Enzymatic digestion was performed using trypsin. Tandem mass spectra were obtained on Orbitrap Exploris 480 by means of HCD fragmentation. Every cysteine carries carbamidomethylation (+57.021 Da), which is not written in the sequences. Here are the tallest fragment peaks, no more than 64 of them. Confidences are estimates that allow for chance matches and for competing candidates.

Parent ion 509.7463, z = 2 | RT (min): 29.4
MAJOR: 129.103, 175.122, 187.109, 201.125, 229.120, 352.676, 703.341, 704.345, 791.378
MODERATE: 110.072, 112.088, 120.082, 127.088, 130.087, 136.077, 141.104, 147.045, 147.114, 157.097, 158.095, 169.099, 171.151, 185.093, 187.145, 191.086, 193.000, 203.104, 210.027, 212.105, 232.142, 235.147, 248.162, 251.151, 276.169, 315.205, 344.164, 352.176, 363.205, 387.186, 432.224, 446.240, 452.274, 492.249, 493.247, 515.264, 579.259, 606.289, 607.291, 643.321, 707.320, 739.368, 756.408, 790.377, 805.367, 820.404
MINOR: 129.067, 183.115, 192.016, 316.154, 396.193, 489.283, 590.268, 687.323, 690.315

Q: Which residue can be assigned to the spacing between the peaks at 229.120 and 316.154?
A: The gap equals 87.034 and corresponds to serine (S), which has a residue mass of 87.032.

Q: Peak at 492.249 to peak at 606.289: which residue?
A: Delta = 114.040; match: asparagine (N) (residue mass 114.043).

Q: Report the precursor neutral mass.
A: The calculation (m/z − 1.00728) × 2 returns 1017.478 Da.

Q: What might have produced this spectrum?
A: DLSPNSETR, 0.99

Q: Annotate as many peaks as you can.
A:
* 112.088 = imm. R-NH3
* 158.095 = y1-NH3
* 175.122 = y1
* 201.125 = a2
* 229.120 = b2
* 276.169 = y2
* 316.154 = b3
* 352.176 = y6^2+
* 387.186 = y7-NH3^2+
* 492.249 = y4
* 606.289 = y5
* 703.341 = y6
* 790.377 = y7

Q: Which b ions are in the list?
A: b2 and b3.

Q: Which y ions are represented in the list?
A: y1, y2, y4, y5, y6 and y7.